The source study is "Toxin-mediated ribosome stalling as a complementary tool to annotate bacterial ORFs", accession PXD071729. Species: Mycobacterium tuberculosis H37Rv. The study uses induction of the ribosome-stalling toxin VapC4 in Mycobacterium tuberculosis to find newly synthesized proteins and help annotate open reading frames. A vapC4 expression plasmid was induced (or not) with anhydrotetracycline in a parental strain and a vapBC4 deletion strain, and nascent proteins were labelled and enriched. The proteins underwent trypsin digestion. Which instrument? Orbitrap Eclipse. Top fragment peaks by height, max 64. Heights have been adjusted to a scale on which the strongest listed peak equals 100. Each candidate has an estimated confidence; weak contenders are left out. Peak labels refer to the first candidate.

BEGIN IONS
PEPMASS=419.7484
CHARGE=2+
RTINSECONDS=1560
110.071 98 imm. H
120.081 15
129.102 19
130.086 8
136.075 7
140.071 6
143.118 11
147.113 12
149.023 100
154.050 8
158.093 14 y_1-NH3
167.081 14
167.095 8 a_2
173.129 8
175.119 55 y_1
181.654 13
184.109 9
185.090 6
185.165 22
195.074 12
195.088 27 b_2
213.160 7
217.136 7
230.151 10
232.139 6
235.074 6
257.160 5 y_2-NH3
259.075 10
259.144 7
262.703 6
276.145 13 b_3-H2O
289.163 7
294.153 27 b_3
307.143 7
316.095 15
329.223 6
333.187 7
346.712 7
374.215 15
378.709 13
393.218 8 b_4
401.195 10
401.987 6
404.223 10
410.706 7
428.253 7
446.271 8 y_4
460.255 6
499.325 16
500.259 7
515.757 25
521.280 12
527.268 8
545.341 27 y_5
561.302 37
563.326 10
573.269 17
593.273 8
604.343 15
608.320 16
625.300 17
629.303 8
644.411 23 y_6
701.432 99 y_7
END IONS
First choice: HGVVATVR (confidence 0.99)
Chemical formula: C36H63N13O10; Calculated monoisotopic mass: 837.4821 Da; Error: +0.2 ppm; Cleavages seen: 5 of 7; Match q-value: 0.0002; Protein's organism: Mycobacterium tuberculosis